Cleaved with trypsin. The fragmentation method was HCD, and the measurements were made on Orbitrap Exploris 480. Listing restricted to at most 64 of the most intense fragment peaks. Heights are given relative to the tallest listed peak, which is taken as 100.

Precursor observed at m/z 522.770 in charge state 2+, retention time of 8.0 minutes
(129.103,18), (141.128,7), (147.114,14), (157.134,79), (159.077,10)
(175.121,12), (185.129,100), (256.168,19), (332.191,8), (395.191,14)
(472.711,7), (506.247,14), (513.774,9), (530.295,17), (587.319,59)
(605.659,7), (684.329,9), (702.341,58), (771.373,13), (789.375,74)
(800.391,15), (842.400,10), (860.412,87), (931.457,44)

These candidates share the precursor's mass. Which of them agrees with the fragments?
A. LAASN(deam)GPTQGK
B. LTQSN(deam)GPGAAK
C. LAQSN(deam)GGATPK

Option: A; peptide: LAASN(deam)GPTQGK.

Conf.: 99%
Assigned peaks:
129.103: y1-H2O
147.114: y1
157.134: a2
159.077: int(AS)
185.129: b2
256.168: b3
332.191: y3
395.191: y8^2
513.774: p-H2O^2
530.295: y5
587.319: y6
684.329: y7-H2O
702.341: y7
771.373: y8-H2O
789.375: y8
842.400: y9-H2O
860.412: y9
931.457: y10